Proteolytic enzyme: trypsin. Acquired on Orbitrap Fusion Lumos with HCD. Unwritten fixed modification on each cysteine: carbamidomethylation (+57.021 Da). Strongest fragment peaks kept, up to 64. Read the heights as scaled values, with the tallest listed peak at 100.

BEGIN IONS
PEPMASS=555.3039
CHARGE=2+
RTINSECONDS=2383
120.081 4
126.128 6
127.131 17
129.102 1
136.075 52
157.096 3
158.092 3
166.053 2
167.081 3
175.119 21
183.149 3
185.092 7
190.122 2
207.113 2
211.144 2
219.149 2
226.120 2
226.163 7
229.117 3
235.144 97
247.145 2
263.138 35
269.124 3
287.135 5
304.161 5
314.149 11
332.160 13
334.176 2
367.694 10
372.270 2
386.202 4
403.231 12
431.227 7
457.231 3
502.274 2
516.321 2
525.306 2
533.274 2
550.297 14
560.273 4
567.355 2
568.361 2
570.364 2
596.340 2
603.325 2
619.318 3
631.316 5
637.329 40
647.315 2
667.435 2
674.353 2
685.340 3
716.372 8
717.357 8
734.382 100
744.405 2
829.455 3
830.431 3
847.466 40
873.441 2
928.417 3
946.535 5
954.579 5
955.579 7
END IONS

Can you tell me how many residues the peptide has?
9 residues.

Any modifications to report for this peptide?
None.

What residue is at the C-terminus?
Residue: arginine (R).

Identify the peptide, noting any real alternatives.
YVLPSFVER (prob. 99%)

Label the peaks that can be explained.
120.081: Imm-F, 136.075: Imm-Y, 157.096: int PS-CO, 158.092: y1-NH3, 167.081: int PS-H2O, 175.119: y1, 183.149: int LP-CO, 185.092: int PS, 211.144: int LP, 219.149: int FV-CO, 229.117: int VE, 235.144: a2, 247.145: int FV, 263.138: b2, 287.135: y2-NH3, 304.161: y2, 314.149: int PSF-H2O, 332.160: int PSF, 334.176: int SFV, 367.694: y6 2+, 386.202: y3-NH3, 403.231: y3, 431.227: int PSFV, 533.274: y4-NH3, 550.297: y4, 560.273: int PSFVE, 619.318: y5-H2O, 637.329: y5, 716.372: y6-H2O, 717.357: y6-NH3, 734.382: y6, 829.455: y7-H2O, 847.466: y7, 946.535: y8

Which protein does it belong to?
ATP-dependent Clp protease proteolytic subunit (clpP, A0AA45LCG7), residues 11 to 19.

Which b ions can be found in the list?
b2.

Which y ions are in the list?
y1, y2, y3, y4, y5, y6, y7 and y8.

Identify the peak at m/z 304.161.
Peak m/z 304.161 -> y2: the last 2 residues (ER), charge 1+.